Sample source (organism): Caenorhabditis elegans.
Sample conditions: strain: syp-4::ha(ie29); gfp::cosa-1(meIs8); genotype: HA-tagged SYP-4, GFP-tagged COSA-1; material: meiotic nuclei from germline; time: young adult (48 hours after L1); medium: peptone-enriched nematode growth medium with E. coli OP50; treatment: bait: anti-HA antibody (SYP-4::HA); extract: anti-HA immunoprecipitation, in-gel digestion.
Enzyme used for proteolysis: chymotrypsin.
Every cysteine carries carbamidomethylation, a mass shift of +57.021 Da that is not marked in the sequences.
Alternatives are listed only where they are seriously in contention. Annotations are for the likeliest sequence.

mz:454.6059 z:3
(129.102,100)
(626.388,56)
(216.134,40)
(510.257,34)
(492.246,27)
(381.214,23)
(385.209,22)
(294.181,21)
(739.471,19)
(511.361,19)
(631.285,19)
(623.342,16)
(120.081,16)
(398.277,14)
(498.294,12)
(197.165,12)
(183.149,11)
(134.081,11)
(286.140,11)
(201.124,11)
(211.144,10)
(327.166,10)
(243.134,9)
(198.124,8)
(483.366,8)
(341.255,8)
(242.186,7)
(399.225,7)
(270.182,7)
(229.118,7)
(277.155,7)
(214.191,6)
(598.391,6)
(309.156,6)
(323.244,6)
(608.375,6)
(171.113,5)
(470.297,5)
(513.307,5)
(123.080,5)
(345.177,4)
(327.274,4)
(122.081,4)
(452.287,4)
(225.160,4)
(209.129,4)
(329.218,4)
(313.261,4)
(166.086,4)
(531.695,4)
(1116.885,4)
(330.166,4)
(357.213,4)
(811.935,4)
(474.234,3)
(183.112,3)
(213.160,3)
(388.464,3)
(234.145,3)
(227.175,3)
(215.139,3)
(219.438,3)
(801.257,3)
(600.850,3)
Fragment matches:
166.09  y1
294.18  y2
381.21  y3
510.26  y4
623.34  y5
242.19  b2
341.26  b3
398.28  b4
511.36  b5
626.39  b6
739.47  b7
277.16  y2-NH3
492.25  y4-H2O
225.16  b2-NH3
323.24  b3-H2O
608.38  b6-H2O
214.19  a2
313.26  a3
483.37  a5
598.39  a6
171.11  GI internal
198.12  SK-H2O internal
201.12  ID-CO internal
213.16  IV internal
215.14  IE-CO internal
216.13  SK internal
227.18  LI internal
229.12  ID internal
243.13  IE internal
270.18  IVG internal
286.14  GID internal
327.17  ESK-H2O internal
330.17  IES internal
345.18  ESK internal
385.21  VGID internal
399.23  GIDL internal
120.08  imm(F)
Shortlist:
* KIVGIDLIESKF | 99%
Modifications: none | Calculated monoisotopic mass: 1360.7966 Da | Error: -0.5 ppm | Matched intensity: 65% | Backbone bonds with an ion: 10 of 11 | Protein match: Alcohol dehydrogenase class-3 (adh-5, Q17335) | Location: 221-232 | Organism: Caenorhabditis elegans | Cleavage: one end was not made by the enzyme